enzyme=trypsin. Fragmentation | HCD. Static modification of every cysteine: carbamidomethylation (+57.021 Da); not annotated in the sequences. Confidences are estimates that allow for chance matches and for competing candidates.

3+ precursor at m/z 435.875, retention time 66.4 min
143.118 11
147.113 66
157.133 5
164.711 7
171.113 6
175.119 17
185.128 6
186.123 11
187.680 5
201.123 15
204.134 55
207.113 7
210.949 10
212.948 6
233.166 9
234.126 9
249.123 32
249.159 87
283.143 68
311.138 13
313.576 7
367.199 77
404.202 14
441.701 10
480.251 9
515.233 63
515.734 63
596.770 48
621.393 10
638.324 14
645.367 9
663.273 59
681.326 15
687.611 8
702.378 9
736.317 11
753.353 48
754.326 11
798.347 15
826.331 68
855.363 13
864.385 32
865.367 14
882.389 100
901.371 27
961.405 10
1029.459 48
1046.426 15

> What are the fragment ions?
147.11	y1+
186.12	y2-H2O+
204.13	y2+
249.16	a2+
283.14	internal-YF-CO
311.14	internal-YF
367.20	y3+
441.70	y7++
515.23	y8++
515.73	y8++ M+1
596.77	y9++
638.32	y5+
736.32	y6-NH3+
753.35	y6+
864.39	y7-H2O+
865.37	y7-NH3+
882.39	y7+
1029.46	y8+

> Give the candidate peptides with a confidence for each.
  IYFEDRDYGK 99%

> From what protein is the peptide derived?
DUF4398 domain-containing protein (B9G79_15260, A0A1Z3NBG5, Bdellovibrio bacteriovorus), residues 64 to 73.

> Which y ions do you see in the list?
y1, y2, y3, y5, y6, y7, y8 and y9.

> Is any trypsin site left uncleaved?
No cut occurred after R6, so the count is 1.

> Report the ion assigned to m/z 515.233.
The ion at m/z 515.233 is y8++, corresponding to the last 8 residues (FEDRDYGK), charge 2+.